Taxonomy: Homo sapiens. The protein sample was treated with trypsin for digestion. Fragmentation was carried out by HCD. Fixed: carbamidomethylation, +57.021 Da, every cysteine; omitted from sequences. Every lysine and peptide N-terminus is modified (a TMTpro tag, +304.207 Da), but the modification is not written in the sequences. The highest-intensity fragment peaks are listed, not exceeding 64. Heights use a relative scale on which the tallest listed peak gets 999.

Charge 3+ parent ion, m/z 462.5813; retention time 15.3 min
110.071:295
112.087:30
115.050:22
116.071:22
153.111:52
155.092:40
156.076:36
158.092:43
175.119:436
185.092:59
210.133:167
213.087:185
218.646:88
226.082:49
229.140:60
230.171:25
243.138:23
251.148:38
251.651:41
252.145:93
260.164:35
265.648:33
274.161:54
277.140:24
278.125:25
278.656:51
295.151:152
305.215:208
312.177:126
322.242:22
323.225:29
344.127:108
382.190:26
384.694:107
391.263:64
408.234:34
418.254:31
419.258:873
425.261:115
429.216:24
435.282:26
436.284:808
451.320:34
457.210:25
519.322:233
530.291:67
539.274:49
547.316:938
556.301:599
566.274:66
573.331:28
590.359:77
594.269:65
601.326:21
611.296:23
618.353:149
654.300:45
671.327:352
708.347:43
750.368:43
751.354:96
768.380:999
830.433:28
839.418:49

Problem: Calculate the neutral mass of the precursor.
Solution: 1384.722 Da, i.e. (m/z − 1.00728) × 3.

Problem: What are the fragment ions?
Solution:
768.380,y6
547.316,b2
419.258,b1
556.301,y4
175.119,y1
671.327,y5
110.071,immonium H
519.322,a2
305.215,intact tag
213.087,int(PD)
295.151,y2-NH3
618.353,b3
312.177,y2
425.261,y3
344.127,int(PDM)
384.694,y6^2
751.354,y6-NH3
590.359,a3
530.291,b2-NH3
594.269,int(PDMLH)
391.263,a1
185.092,int(PD-CO)
278.656,y4^2
539.274,y4-NH3
839.418,y7
654.300,y5-NH3
158.092,y1-NH3
750.368,y6-H2O
251.148,int(LH)
408.234,y3-NH3
112.087,immonium R-NH3
830.433,b5
382.190,int(MLH)
457.210,int(PDML)
601.326,b3-NH3

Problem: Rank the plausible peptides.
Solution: NQAPDMLHR
Reliability: secure
Lower-ranked matches: nothing close

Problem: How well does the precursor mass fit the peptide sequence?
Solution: From the calculated m/z, 462.5808, an error of +1.1 ppm follows.

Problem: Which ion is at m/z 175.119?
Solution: It is y1 at m/z 175.119: the last residue (R), charge 1+.

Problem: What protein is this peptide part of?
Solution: Ras GTPase-activating protein-binding protein 1 (G3BP1, Q13283), residues 24 to 32.

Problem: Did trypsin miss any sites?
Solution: No missed cleavages.